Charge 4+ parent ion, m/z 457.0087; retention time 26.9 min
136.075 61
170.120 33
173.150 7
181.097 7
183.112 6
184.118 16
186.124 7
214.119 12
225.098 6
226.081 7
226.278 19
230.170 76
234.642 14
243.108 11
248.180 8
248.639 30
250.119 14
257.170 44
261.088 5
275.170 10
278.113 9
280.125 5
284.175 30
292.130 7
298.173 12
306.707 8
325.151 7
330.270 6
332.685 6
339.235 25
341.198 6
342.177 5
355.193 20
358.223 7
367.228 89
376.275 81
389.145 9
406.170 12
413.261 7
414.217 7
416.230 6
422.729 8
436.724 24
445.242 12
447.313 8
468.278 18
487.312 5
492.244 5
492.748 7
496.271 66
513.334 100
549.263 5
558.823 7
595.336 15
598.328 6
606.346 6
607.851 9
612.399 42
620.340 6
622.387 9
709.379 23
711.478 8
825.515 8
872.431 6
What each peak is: 376.275 -> y(1); 513.334 -> y(2); 257.170 -> y(2)++; 612.399 -> y(3); 306.707 -> y(3)++; 711.478 -> y(4); 825.515 -> y(5); 413.261 -> y(5)++; 558.823 -> y(7)++; 367.228 -> b(1); 184.118 -> b(1)++; 496.271 -> b(2); 248.639 -> b(2)++; 595.336 -> b(3); 298.173 -> b(3)++; 709.379 -> b(4); 355.193 -> b(4)++; 872.431 -> b(5); 436.724 -> b(5)++; 492.244 -> b(6)-NH3++; 549.263 -> b(7)-NH3++; 339.235 -> a(1); 468.278 -> a(2); 186.124 -> internal VN-CO; 214.119 -> internal VN; 243.108 -> internal QN; 250.119 -> internal NY-CO; 278.113 -> internal NY; 292.130 -> internal YQ; 342.177 -> internal QNV; 406.170 -> internal NYQ; 136.075 -> Imm-Y; 230.170 -> intact tag
Candidates: {"(+229.16)-HEVNYQNVVHK(+229.16)": "99%"}
Mods: a TMT 6/10/11-plex tag on the N-terminus and a TMT 6/10/11-plex tag on K11; Formula: C76[13C]8H131N21[15N]2O22; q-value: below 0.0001; Protein's organism: Homo sapiens; Neutral mass: 1824.006 Da; Order not fixed by the main ion series: none

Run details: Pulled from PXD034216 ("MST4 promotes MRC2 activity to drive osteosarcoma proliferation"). This one is from Homo sapiens. Cleaved with trypsin. The instrument in this experiment was Orbitrap Fusion; ions were fragmented by HCD.